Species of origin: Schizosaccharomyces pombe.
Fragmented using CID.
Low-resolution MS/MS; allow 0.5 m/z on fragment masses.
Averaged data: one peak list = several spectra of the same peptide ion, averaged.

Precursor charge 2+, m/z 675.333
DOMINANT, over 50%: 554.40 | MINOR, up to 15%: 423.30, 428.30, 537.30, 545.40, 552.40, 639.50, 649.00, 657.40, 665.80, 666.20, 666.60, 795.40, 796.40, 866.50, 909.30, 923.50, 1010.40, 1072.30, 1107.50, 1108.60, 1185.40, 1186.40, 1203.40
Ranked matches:
1. ELPSGADQEYLK | 0.99
Modified residues: none; Chemical formula: C59H92N14O22; Theoretical neutral mass: 1348.6511 Da; Intensity explained: 86%; Organism: Schizosaccharomyces pombe
What each peak is: {"y3": 423.30, "b6-H2O": 537.30, "y10-H2O^2": 545.40, "y4": 552.40, "y10^2": 554.40, "parent-H2O^2": 666.60, "y6": 795.40, "y6 M+1": 796.40, "y8": 923.50, "y10": 1107.50, "y10 M+1": 1108.60, "b11-H2O": 1185.40}